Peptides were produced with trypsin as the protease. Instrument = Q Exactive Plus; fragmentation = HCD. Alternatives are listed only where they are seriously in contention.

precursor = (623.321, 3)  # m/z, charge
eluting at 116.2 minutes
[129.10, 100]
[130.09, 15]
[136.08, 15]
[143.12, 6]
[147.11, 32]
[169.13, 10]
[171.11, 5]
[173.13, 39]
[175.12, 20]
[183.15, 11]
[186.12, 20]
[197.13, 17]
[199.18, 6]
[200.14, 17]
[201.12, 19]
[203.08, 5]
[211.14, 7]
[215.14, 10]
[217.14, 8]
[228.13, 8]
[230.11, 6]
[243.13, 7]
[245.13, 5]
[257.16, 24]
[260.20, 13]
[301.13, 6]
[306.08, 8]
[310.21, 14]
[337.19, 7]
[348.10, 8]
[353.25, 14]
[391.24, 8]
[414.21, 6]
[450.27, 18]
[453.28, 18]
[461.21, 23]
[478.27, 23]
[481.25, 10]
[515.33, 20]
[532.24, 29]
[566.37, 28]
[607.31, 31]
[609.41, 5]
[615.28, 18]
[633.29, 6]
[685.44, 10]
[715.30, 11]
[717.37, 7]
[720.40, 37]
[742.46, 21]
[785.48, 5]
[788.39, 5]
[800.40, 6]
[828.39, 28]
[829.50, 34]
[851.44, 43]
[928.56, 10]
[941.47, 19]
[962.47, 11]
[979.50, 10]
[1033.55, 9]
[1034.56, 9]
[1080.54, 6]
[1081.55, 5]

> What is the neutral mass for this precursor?
Neutral mass = 3 × (m/z − 1.00728) = 1866.941 Da.

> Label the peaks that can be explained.
y1-H2O 129.10
y1-NH3 130.09
y1 147.11
b3 257.16
y2 260.20
internal PVI 310.21
b4-NH3 337.19
y3 391.24
b5 453.28
internal PVIC(triox) 461.21
y4 478.27
y8-H2O 2+ 481.25
internal PVIC(triox)A 532.24
b6 566.37
y5 607.31
internal PVIC(triox)AT 633.29
b7 717.37
y6 720.40
y7 851.44
y8-NH3 962.47
y8 979.50
y9 1080.54

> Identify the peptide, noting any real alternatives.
{"AGKPVIC(triox)ATQMLESMIK": "90%"}

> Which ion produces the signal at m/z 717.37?
That peak, m/z 717.37, is b7: the first 7 residues (AGKPVIC), charge 1+.

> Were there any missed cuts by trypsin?
Zero missed sites.

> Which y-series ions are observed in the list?
y1, y2, y3, y4, y5, y6, y7, y8 and y9.